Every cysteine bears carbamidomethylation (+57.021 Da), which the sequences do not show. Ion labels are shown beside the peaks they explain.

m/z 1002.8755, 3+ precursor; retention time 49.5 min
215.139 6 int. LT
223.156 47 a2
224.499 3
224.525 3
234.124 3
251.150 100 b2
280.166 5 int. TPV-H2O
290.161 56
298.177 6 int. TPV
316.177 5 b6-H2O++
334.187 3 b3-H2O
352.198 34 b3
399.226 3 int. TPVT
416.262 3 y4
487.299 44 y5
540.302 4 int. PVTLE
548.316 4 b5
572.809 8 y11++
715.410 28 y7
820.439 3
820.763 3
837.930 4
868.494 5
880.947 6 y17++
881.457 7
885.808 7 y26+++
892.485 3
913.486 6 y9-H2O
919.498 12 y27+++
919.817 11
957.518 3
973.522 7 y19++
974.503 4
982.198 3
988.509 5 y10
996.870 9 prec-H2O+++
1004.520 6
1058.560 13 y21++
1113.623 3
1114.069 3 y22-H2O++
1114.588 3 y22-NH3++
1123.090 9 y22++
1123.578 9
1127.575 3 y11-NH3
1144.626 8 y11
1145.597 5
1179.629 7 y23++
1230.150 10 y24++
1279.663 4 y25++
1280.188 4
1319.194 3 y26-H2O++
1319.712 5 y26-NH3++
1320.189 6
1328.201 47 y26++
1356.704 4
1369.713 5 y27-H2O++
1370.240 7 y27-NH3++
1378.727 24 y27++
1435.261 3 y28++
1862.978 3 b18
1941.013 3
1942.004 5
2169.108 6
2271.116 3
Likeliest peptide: HLTPVTLELGGKSPAFVDRGTDLDAVAAR (0.99)
Chemical formula: C132H216N38O42; Calculated monoisotopic mass: 3005.5934 Da; Intensity explained: 75%; Cleavages seen: 15 of 28; Neutral mass: 3005.605 Da

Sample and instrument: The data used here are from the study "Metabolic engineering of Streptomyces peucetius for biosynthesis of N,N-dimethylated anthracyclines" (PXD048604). In terms of species, the sample is from Streptomyces peucetius subsp. caesius. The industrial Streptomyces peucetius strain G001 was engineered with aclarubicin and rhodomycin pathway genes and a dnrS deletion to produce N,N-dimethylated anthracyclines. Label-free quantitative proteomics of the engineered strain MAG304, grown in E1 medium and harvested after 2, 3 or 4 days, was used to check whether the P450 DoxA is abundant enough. Proteolysis: trypsin. Spectra from Q Exactive HF, fragmentation method HCD.